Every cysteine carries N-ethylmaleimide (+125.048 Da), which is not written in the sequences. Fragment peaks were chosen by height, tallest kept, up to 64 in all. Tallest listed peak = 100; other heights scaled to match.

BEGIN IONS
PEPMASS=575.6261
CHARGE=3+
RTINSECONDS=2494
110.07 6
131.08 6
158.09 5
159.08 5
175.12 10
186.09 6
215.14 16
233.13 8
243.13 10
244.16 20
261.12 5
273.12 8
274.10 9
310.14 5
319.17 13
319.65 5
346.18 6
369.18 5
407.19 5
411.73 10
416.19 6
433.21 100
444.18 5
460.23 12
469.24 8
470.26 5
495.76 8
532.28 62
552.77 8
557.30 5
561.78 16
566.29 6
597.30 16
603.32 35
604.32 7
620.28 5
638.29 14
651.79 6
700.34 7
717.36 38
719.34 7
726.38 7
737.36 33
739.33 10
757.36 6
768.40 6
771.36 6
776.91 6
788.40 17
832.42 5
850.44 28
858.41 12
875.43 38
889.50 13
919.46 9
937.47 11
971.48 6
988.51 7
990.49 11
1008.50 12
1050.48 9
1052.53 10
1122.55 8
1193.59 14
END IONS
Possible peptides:
1. N(deam)GTVQHVISANAVNGSR (high, 98%)
Chemical formula: C70H117N25O26 | Theoretical neutral mass: 1723.8602 Da | Precursor error: -2.1 ppm | Share of listed intensity explained: 78% | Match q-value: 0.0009 | Observed mass: 1723.856 Da
Ion assignments:
mz,ion
175.12,y1
319.17,y3
433.21,y4
532.28,y5
603.32,y6
717.36,y7
788.40,y8
875.43,y9
988.51,y10
726.38,y14(2+)
776.91,y15(2+)
274.10,b3
638.29,b6
319.65,b6(2+)
737.36,b7
369.18,b7(2+)
850.44,b8
937.47,b9
469.24,b9(2+)
1008.50,b10
1122.55,b11
561.78,b11(2+)
1193.59,b12
597.30,b12(2+)
158.09,y1-17
416.19,y4-17
700.34,y7-17
858.41,y9-17
604.32,y12-17(2+)
768.40,y15-17(2+)
620.28,b6-18
719.34,b7-18
919.46,b9-18
460.23,b9-18(2+)
990.49,b10-18
495.76,b10-18(2+)
552.77,b11-18(2+)
131.08,int GT-28
159.08,int GT
186.09,int AN
273.12,int SAN
110.07,immonium H

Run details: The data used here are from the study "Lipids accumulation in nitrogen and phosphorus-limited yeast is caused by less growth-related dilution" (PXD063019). Organisms in this study: Yarrowia lipolytica and Rhodotorula toruloides. Sample conditions: strain: IFO0880; material: cells; method: label-free data-dependent acquisition, Orbitrap Fusion Lumos. Digestion was done with trypsin. How were the ions fragmented? By HCD.